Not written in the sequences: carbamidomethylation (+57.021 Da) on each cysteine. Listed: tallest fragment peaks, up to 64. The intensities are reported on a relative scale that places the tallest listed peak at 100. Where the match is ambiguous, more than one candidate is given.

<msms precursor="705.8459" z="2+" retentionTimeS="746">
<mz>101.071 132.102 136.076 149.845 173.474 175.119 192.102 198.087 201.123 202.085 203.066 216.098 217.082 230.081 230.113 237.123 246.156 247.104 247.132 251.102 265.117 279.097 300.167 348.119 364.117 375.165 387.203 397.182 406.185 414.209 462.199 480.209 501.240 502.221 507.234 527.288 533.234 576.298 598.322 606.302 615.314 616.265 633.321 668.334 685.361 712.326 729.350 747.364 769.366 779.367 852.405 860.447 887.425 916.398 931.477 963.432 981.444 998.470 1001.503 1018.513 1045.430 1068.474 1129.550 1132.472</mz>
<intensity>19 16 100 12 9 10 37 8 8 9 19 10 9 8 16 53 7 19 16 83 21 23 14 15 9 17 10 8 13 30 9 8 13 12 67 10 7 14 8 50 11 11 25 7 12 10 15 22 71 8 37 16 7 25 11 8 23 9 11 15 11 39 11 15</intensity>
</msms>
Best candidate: YTQSALNGK[+114.0429]SDI
Probability correct: 99%
Formula: C59H95N17O23; Calculated monoisotopic mass: 1409.6787 Da; Explained intensity: 37%; Protein match: Metalloreductase STEAP4 (Steap4, Q923B6); Residues whose order the peaks leave open: Y1-T2, K9-S10
Interpreted peaks:
136.076  immonium Y
237.123  a2
414.209  int. NGK[+114.0429]
633.321  y5
747.364  y6
265.117  b2
247.104  b2-H2O
101.071  immonium Q
375.165  b3-H2O
247.132  y2
860.447  y7
132.102  y1
1018.513  y9
729.350  y6-H2O
576.298  y4
501.240  int. NGK[+114.0429]S
1129.550  y10-NH3
931.477  y8
615.314  y5-H2O
462.199  b4-H2O
480.209  b4
533.234  b5-H2O

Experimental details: The sample was sourced from Mus musculus. The sample: material: liver tissue; health: tumour-adjacent tissue. enzyme=trypsin. Spectra were acquired by HCD fragmentation; the instrument was Orbitrap Fusion.